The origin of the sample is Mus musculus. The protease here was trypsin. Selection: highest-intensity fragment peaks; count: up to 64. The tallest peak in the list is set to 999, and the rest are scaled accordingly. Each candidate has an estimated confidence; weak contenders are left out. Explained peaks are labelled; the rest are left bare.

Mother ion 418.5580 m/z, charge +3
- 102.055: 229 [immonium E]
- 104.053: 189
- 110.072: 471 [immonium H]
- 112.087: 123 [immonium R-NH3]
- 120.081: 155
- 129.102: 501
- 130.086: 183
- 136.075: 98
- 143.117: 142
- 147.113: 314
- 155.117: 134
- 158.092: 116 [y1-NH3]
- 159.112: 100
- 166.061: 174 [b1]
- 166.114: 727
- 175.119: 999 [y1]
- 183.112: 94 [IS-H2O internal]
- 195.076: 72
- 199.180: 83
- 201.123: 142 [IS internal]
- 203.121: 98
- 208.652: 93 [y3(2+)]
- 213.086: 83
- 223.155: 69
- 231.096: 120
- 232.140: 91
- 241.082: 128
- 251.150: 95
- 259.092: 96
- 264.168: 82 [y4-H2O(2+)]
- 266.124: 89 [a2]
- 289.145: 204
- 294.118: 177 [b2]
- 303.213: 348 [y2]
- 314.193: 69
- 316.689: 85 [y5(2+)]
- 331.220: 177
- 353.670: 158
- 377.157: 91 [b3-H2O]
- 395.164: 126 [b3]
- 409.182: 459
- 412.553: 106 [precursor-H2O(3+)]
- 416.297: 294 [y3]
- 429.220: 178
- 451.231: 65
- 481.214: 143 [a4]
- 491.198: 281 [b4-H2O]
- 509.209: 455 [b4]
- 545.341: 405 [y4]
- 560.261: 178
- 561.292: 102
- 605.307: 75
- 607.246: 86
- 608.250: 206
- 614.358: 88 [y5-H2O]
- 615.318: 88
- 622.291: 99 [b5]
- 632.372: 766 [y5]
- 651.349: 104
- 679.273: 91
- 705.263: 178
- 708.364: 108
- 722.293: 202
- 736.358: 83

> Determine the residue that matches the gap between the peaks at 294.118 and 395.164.
The step is 101.046; threonine (T) has residue mass 101.048 and matches it.

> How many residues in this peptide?
Number of residues: 10.

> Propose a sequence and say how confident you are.
[Formyl]-HQTNISELKR - highly likely, 90%